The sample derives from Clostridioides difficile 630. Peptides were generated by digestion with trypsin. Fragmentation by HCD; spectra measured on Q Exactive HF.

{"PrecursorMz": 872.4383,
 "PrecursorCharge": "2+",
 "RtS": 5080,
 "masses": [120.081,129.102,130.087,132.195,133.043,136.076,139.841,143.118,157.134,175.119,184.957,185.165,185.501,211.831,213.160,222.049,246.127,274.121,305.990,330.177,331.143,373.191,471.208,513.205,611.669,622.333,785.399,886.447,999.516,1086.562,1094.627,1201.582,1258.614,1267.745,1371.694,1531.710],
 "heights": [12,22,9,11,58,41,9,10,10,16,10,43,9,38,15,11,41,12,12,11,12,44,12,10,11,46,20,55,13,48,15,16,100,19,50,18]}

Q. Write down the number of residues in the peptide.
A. Peptide length = 16 residues.

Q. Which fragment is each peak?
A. 1258.614 y12, 133.043 Imm-C(cam), 886.447 y8, 1371.694 y13, 1086.562 y10, 622.333 y6, 373.191 b3, 185.165 a2, 136.076 Imm-Y, 246.127 int(C(cam)L-CO), 785.399 y7, 1531.710 y14, 175.119 y1, 1201.582 y11, 213.160 b2, 999.516 y9, 274.121 int(C(cam)L), 120.081 Imm-F, 331.143 int(C(cam)LG)

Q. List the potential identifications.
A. IVC(cam)LGDSLTYGFGVSR
Confidence in the match: 0.99